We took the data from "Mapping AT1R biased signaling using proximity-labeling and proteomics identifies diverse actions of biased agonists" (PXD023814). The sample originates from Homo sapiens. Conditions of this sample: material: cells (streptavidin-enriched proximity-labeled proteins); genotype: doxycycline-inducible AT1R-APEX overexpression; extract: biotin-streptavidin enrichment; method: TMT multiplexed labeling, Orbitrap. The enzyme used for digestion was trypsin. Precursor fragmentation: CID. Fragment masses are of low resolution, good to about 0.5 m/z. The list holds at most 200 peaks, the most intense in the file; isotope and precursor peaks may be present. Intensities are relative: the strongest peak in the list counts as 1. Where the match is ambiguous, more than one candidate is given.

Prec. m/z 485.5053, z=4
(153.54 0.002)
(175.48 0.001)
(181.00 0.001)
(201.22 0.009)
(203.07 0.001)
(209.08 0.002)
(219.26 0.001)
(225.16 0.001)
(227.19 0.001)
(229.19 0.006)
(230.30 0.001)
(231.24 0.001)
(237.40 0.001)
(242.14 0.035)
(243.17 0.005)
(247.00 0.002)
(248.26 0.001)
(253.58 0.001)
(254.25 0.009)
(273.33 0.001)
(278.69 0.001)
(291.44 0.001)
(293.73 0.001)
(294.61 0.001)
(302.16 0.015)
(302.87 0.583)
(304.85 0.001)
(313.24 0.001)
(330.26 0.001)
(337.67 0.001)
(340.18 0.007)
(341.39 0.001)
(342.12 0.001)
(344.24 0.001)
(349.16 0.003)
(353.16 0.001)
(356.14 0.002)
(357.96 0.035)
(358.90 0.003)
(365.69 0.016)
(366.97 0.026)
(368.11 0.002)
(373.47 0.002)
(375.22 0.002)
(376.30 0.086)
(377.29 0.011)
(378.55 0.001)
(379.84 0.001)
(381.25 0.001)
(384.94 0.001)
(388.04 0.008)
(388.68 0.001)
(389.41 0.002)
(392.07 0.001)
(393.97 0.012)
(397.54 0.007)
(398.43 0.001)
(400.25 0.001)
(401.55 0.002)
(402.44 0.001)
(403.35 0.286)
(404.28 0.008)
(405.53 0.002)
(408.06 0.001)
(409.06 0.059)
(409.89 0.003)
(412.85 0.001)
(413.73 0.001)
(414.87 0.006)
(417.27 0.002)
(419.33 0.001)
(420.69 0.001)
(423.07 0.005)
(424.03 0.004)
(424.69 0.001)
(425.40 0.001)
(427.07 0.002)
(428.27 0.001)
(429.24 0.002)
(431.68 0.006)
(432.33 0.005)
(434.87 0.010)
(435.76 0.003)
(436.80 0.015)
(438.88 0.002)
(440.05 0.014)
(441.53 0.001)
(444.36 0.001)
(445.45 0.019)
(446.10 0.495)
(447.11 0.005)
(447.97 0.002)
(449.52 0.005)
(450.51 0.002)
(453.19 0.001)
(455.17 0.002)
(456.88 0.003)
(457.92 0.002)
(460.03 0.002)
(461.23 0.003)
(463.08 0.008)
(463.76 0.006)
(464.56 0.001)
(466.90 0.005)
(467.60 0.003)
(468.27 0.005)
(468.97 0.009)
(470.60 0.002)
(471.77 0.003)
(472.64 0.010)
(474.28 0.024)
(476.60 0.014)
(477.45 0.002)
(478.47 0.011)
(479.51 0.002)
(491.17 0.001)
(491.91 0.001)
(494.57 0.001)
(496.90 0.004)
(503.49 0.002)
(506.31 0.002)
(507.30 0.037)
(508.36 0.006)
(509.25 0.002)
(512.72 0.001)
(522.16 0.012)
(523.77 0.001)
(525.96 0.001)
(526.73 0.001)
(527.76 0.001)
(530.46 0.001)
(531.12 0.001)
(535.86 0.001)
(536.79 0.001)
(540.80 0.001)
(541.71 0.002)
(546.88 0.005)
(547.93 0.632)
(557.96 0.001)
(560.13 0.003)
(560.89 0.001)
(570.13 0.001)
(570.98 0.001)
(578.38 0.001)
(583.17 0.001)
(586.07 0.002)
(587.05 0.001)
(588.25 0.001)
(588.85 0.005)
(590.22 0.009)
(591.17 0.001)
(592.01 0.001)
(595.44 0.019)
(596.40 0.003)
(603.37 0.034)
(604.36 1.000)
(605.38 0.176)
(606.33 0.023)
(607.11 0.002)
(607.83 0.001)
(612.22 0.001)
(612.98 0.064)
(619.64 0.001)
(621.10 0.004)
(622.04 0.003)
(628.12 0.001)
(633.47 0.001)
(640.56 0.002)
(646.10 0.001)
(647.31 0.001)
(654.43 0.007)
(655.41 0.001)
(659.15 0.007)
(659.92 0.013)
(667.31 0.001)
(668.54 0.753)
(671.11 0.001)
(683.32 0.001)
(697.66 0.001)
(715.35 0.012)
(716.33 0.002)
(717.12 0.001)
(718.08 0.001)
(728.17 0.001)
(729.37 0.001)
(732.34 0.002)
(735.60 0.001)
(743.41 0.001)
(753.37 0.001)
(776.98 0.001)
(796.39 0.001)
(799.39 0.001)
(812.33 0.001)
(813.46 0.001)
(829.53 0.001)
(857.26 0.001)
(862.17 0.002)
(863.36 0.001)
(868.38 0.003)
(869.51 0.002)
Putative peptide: (+229.16)-EDAHADPEIQPMK(+229.16)
Certainty: 99%
Modifications: a TMT 6/10/11-plex tag on the N-terminus and a TMT 6/10/11-plex tag on K13; Formula: C78[13C]8H137N19[15N]2O27S; Calculated monoisotopic mass: 1937.9923 Da; Error: -0.1 ppm; Matched intensity: 78%; Bond coverage: 6 of 12; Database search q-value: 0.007; Protein match: Neuronal cell adhesion molecule (NRCAM, Q92823); Position in protein: 1204-1216; Taxon: Homo sapiens; Neutral mass: 1937.992 Da; Order not shown by the fragments: E1-D2, A3-E8
Explained peaks:
| m/z | ion |
|---|---|
| 604.36 | y3 |
| 668.54 | b10^2+ |
| 547.93 | b8^2+ |
| 302.87 | y3^2+ |
| 446.10 | a2 |
| 605.38 | y3 iso1 |
| 376.30 | y1 |
| 507.30 | y2 |
| 366.97 | y4^2+ |
| 474.28 | b2 |
| 377.29 | y1 iso1 |
| 508.36 | y2 iso1 |